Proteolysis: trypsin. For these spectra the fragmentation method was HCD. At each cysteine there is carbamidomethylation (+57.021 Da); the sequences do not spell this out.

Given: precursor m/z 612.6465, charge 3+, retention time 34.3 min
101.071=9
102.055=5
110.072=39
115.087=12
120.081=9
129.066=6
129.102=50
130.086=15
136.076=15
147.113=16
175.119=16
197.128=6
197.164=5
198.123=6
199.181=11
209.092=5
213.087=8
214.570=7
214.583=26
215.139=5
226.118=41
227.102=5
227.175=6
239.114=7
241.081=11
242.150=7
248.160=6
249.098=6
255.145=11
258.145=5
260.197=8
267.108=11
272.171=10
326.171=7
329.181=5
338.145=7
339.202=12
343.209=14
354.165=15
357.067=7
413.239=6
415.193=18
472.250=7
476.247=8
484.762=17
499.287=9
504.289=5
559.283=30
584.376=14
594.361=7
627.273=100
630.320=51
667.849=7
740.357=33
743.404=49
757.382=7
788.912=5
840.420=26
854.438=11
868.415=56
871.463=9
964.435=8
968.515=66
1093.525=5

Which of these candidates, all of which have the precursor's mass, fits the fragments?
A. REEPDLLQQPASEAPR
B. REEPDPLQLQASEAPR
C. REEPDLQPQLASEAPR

C
Matched b and y fragment ions: 10 for A, 10 for B and 16 for C.

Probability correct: 99%
Fragment ions: Imm-Q (101.071); Imm-E (102.055); y1 (175.119); QP-CO internal (198.123); EP-H2O internal (209.092); PD internal (213.087); QP internal (226.118); EP internal (227.102); LQ internal (242.150); y2-NH3 (255.145); y2 (272.171); PDL internal (326.171); LQP internal (339.202); y3 (343.209); b3 (415.193); y4 (472.250); y9-NH3++ (476.247); y9++ (484.762); y5 (559.283); b5 (627.273); y6 (630.320); b6 (740.357); y7 (743.404); y15++ (840.420); y8-NH3 (854.438); b7 (868.415); y8 (871.463); y9 (968.515); b9 (1093.525)